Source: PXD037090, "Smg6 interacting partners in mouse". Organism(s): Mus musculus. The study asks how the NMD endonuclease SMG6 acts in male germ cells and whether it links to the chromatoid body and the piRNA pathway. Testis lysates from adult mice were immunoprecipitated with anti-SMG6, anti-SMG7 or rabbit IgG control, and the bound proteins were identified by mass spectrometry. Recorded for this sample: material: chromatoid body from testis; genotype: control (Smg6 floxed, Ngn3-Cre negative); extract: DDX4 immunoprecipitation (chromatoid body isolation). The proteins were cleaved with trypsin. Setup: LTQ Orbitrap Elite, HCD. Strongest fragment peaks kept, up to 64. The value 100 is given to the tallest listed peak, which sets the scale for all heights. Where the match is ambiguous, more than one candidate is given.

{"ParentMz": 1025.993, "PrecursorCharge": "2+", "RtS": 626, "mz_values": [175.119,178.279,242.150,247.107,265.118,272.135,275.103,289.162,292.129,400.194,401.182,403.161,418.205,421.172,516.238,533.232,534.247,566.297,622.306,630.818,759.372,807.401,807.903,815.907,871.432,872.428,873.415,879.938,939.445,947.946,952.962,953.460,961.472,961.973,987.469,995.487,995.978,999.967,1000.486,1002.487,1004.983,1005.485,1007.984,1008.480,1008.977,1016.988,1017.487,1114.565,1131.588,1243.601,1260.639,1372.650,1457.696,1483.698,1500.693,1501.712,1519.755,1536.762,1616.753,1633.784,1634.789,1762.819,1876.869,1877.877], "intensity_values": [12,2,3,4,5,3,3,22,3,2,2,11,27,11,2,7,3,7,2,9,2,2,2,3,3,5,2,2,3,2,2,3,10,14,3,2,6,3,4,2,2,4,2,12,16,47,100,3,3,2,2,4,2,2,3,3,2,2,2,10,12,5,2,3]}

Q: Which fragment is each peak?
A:
m/z 175.119: y1
m/z 242.150: int QL
m/z 265.118: a2
m/z 272.135: y2-NH3
m/z 275.103: b2-H2O
m/z 289.162: y2
m/z 292.129: int YQ
m/z 400.194: y3-H2O
m/z 401.182: y3-NH3
m/z 403.161: b3-H2O
m/z 418.205: y3
m/z 421.172: b3
m/z 533.232: y4
m/z 566.297: y9++
m/z 622.306: y10-NH3++
m/z 630.818: y10++
m/z 759.372: y12++
m/z 807.401: y13-NH3++
m/z 807.903: y13-NH3++ iso1
m/z 815.907: y13++
m/z 871.432: y7-H2O
m/z 872.428: y7-NH3
m/z 879.938: y14++
m/z 952.962: y15-NH3++
m/z 953.460: y15-NH3++ iso1
m/z 961.472: y15++
m/z 961.973: y15++ iso1
m/z 1016.988: p-H2O++
m/z 1017.487: p-NH3++
m/z 1114.565: y9-NH3
m/z 1131.588: y9
m/z 1243.601: y10-NH3
m/z 1260.639: y10
m/z 1372.650: y11-NH3
m/z 1500.693: y12-NH3
m/z 1616.753: b13-NH3
m/z 1633.784: b13
m/z 1634.789: b13 iso1
m/z 1762.819: b14
m/z 1876.869: b15
m/z 1877.877: b15 iso1

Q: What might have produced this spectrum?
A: EYQLQEENKSLRDENR [confident, 99%]